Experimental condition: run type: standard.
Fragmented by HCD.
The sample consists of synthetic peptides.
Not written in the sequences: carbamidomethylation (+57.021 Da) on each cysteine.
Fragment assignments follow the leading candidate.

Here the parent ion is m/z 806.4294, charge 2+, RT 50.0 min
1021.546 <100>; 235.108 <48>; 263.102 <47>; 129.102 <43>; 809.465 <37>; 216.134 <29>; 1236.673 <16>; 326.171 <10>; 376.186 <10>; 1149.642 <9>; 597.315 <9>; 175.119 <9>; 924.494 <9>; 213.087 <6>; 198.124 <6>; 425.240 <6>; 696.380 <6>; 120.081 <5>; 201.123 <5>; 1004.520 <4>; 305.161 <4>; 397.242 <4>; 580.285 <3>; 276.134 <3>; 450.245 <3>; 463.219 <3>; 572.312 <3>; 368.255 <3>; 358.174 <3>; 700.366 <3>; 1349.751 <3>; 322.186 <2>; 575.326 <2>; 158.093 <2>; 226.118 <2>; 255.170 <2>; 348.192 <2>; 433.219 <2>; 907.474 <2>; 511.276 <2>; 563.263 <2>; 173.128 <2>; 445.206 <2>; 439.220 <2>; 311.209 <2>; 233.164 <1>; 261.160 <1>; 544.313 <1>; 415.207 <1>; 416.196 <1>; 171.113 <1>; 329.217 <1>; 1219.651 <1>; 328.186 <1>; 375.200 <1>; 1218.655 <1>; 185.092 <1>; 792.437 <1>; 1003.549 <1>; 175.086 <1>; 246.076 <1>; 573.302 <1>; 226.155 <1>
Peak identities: y1 +R 175.119; y2 +F 322.186; y3 +Q 450.245; y4 +F 597.315; y5 +V 696.380; y6 +L 809.465; y7 +D 924.494; y8 +P 1021.546; y8 2+ 511.276; y9 +K 1149.642; y9 2+ 575.326; y10 +S 1236.673; y11 +L 1349.751; b2 +DF 263.102; b3 +L 376.186; b4 +S 463.219; y1-NH3 158.093; y2-NH3 305.161; y3-NH3 433.219; y4-NH3 580.285; y6-NH3 792.437; y7-NH3 907.474; y8-NH3 1004.520; y10-H2O 1218.655; y10-NH3 1219.651; b3-H2O 358.174; b4-H2O 445.206; b5-H2O 573.302; a2 235.108; a3 348.192; internal LS-CO 173.128; internal PD-CO 185.092; internal SK-H2O 198.124; internal LS 201.123; internal PD 213.087; internal SK 216.134; internal KP 226.155; internal FL-CO 233.164; internal FL 261.160; internal FQ 276.134; internal LSK-H2O 311.209; internal PDL 326.171; internal DLV 328.186; internal LSK 329.217; internal VFQ 375.200; internal PDLV 425.240; internal PDLVFQ 700.366; Imm-F 120.081
Proposed sequence: DFLSKPDLVFQFR (very strong)
Modified residues: none | Molecular formula: C77H114N18O20 | Share of listed intensity explained: 86% | Cleavages seen: 11 of 12